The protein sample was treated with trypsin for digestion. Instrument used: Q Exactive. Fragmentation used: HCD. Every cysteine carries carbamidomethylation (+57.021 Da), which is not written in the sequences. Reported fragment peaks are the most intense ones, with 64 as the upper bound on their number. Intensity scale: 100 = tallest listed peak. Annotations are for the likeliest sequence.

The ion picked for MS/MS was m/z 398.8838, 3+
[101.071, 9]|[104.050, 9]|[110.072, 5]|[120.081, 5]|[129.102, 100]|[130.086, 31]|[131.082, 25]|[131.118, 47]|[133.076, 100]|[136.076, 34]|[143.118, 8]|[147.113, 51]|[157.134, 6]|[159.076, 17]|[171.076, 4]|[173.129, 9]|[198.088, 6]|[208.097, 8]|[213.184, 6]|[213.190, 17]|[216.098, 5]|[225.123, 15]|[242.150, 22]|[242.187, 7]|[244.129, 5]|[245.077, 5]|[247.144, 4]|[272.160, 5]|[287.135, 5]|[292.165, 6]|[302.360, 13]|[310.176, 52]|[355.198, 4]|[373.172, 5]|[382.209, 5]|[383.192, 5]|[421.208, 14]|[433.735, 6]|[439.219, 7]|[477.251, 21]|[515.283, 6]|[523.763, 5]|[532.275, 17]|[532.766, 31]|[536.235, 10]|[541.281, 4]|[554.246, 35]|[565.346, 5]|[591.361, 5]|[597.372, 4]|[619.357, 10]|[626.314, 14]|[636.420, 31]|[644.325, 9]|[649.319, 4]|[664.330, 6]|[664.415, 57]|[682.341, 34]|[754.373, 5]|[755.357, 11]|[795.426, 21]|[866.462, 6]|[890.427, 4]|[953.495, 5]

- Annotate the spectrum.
  101.071: immonium Q
129.102: y1-H2O
130.086: y1-NH3
131.082: internal SA-CO
136.076: immonium Y
147.113: y1
159.076: internal SA
198.088: internal QS-H2O
216.098: internal QS
225.123: b2-NH3
242.150: b2
242.187: internal LK
244.129: internal KD
245.077: internal DE
272.160: internal SAL
287.135: internal QSA
292.165: y2-H2O
310.176: y2
373.172: internal KDE
382.209: b4-H2O
383.192: b4-NH3
421.208: y3-H2O
433.735: y7^2
439.219: y3
477.251: y8^2
532.275: y9-H2O^2
532.766: y9-NH3^2
536.235: y4-H2O
541.281: y9^2
554.246: y4
664.330: y5-H2O
682.341: y5
795.426: y6
866.462: y7
953.495: y8

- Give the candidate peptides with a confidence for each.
  LQSALKDEYK, 99%